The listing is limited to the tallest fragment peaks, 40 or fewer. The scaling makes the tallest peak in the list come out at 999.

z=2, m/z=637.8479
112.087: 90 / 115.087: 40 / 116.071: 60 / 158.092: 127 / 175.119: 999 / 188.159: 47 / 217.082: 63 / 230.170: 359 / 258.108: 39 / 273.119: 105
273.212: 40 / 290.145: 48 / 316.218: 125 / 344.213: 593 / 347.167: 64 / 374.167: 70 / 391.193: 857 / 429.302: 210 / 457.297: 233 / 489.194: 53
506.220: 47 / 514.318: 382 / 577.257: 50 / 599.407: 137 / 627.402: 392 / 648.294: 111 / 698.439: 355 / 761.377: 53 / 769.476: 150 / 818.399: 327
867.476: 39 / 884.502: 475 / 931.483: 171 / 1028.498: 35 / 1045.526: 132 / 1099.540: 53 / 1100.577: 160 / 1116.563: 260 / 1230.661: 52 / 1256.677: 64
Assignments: [(175.119, "y1 +R"), (290.145, "y2 +D"), (391.193, "y3 +T"), (506.220, "y4 +D"), (577.257, "y5 +A"), (648.294, "y6 +A"), (761.377, "y7 +I"), (818.399, "y8 +G"), (931.483, "y9 +I"), (344.213, "b1 +[TMT6plex]-N"), (457.297, "b2 +I"), (514.318, "b3 +G"), (627.402, "b4 +I"), (698.439, "b5 +A"), (769.476, "b6 +A"), (884.502, "b7 +D"), (1100.577, "b9 +TD"), (158.092, "y1-NH3"), (273.119, "y2-NH3"), (374.167, "y3-NH3"), (489.194, "y4-NH3"), (867.476, "b7-NH3"), (316.218, "a1"), (429.302, "a2"), (599.407, "a4"), (217.082, "int. DT"), (258.108, "int. AAD"), (112.087, "immonium R-NH3"), (230.170, "whole tag")]
Sequence: [TMT6plex]-NIGIAADTDR - confident
Modified residues: a TMT 6/10/11-plex tag on the N-terminus
Molecular formula: C50[13C]4H92N15[15N]O19
Calculated monoisotopic mass: 1273.6829 Da
Matched intensity: 89%
Backbone bonds with an ion: 9 of 9
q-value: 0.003
Protein's organism: Staphylococcus aureus
Neutral mass: 1273.681 Da
Residues the ladder does not order: none

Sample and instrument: The sample derives from Staphylococcus aureus. Sample details: tmt mix: ticagrelor doses and temperatures (2D thermal proteome profiling). Protein cleavage by trypsin. Data acquired on Q Exactive.